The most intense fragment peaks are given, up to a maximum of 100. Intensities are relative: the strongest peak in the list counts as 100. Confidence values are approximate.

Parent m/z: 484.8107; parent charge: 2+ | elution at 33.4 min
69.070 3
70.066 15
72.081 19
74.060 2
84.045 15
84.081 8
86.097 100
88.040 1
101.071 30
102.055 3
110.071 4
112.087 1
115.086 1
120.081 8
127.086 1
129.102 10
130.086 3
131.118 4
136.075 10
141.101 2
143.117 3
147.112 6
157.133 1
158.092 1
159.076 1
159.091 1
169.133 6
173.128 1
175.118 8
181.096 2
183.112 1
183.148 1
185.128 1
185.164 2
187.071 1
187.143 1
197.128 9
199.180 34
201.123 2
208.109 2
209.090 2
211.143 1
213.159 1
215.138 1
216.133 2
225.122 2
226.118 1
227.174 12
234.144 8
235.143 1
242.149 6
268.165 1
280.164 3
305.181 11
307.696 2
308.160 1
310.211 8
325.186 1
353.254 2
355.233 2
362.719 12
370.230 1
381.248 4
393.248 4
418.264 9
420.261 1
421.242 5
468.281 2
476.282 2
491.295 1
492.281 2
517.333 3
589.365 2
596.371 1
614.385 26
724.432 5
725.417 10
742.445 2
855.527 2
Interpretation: ILQPVLASK
Estimated probability: 0.99
Other candidates: none in contention
Chemical formula: C45H81N11O12
Precursor error: +0.2 ppm
Protein: CCT-theta (PTTT1_LOCUS34590, A0A8J9S9C1)
Taxon: Phaeodactylum tricornutum
Measured neutral mass: 967.607 Da
Residues the ladder does not order: none
Annotated peaks: 70.066 (immonium P) | 72.081 (immonium V) | 84.045 (immonium Q-17) | 84.081 (immonium K-17) | 86.097 (immonium L/I) | 101.071 (immonium Q) | 129.102 (y1-18) | 130.086 (y1-17) | 147.112 (y1) | 157.133 (int. LA-28) | 159.076 (int. AS) | 169.133 (int. PV-28) | 185.128 (int. LA) | 185.164 (int. VL-28) | 197.128 (int. PV) | 199.180 (a2) | 201.123 (y4-17^2) | 213.159 (int. VL) | 216.133 (y2-18) | 226.118 (int. QP) | 227.174 (b2) | 234.144 (y2) | 242.149 (int. LQ) | 305.181 (y3) | 307.696 (y6^2) | 310.211 (int. PVL) | 325.186 (int. QPV) | 355.233 (b3) | 362.719 (y7-18^2) | 381.248 (int. PVLA) | 418.264 (y4) | 468.281 (int. PVLAS) | 517.333 (y5) | 596.371 (y6-18) | 614.385 (y6) | 724.432 (y7-18) | 725.417 (y7-17) | 742.445 (y7) | 855.527 (y8)

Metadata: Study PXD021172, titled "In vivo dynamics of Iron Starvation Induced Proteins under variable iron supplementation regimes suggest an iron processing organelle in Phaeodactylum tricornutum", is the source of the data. Sample organism: Phaeodactylum tricornutum. Experimental condition: material: cells. Digestion protease: trypsin. Analysis was carried out on Q Exactive Plus.